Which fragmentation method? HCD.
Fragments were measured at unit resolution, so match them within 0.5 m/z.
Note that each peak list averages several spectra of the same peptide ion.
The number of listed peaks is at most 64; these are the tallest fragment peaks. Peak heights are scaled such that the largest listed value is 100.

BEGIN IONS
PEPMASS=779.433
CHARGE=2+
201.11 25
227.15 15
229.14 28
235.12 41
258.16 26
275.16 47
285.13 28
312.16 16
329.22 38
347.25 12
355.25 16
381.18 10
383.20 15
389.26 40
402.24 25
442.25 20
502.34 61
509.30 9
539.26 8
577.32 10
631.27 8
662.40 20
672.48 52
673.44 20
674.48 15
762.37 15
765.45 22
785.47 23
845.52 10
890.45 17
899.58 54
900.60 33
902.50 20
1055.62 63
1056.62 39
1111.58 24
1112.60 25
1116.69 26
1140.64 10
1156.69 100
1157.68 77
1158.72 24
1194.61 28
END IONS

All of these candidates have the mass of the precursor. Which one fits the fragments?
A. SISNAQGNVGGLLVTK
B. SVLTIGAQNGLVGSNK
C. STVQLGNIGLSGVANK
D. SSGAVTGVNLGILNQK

Candidate D, SSGAVTGVNLGILNQK.

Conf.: firm, 99%
Annotation: 258.16 is y2-NH3, 275.16 is y2, 285.13 is b4-H2O, 389.26 is y3, 402.24 is b5, 502.34 is y4, 672.48 is y6, 673.44 is y6 isotope, 785.47 is y7, 899.58 is y8, 900.60 is y8 isotope, 1055.62 is y10, 1156.69 is y11, 1157.68 is y11 isotope